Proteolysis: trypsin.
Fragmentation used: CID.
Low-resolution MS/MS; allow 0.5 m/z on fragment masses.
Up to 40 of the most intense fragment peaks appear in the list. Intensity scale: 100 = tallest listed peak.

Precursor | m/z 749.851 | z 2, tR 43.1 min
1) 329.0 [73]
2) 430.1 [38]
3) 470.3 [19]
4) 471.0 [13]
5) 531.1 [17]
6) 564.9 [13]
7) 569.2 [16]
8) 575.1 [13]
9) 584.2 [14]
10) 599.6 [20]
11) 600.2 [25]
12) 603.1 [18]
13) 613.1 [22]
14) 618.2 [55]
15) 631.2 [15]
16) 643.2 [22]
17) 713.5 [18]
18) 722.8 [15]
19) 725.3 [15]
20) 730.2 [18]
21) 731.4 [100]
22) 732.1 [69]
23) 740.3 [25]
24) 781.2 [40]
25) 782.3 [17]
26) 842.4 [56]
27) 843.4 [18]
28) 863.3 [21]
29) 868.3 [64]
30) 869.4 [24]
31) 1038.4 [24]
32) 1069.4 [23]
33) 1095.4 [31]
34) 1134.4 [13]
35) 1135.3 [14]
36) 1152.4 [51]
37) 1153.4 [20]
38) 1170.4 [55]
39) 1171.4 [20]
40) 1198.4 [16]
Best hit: GGVSCGGLSYSTTPGR (prob. 99%)
Elemental formula: C61H99N19O23S; Theoretical neutral mass: 1497.6882 Da; Explained intensity: 58%; Order not shown by the fragments: G1-V3, G7-L8, P14-R16
Interpreted peaks: 329.0 (y3); 868.3 (y8); 618.2 (y6); 1170.4 (b13); 1152.4 (b13-H2O); 781.2 (y7); 430.1 (y4); 1095.4 (y11); 600.2 (y6-H2O or y12++); 1038.4 (y10); 869.4 (y8 isotope); 1069.4 (b12); 643.2 (y13++); 613.1 (b8-H2O); 863.3 (b10-H2O); 1153.4 (b13-H2O isotope); 1171.4 (b13 isotope); 531.1 (y5); 782.3 (y7 isotope); 1198.4 (y12); 631.2 (b8)